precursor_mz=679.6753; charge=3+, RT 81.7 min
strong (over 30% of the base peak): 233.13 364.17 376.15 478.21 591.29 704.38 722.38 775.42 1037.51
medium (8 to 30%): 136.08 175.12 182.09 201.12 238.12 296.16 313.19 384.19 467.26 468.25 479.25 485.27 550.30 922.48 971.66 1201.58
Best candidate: QALATPSAPYDFALLNC(cam)GK [high, 99%]
Chemical formula: C91H141N23O28S | Precursor error: +0.2 ppm | Matched intensity: 79% | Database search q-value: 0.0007 | Protein: Myomesin-3 (Myom3, A2ABU4) | Protein positions: 697-715 | Organism: Mus musculus | Precursor neutral mass: 2036.004 Da | Stretches of unproven order: Q1-L3, A4-T5, P6-Y10, C17-K19
Marked peaks: {"int. PYD": 376.15, "y4": 478.21, "y5": 591.29, "y6": 704.38, "y7": 775.42, "y3": 364.17, "y9": 1037.51, "b8-H2O": 722.38, "b3-NH3": 296.16, "y8": 922.48, "imm Y": 136.08, "b5": 485.27, "b5-H2O": 467.26, "b3": 313.19, "b5-NH3": 468.25, "b2-H2O": 182.09}

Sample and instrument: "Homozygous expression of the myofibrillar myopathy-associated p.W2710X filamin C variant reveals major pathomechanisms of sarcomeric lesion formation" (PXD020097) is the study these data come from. The sample under study is from Mus musculus. Conditions of this sample: material: soleus muscle fiber sarcoplasm, laser-microdissected; extract: tryptic digest. Enzyme: trypsin. Instrument = Q Exactive.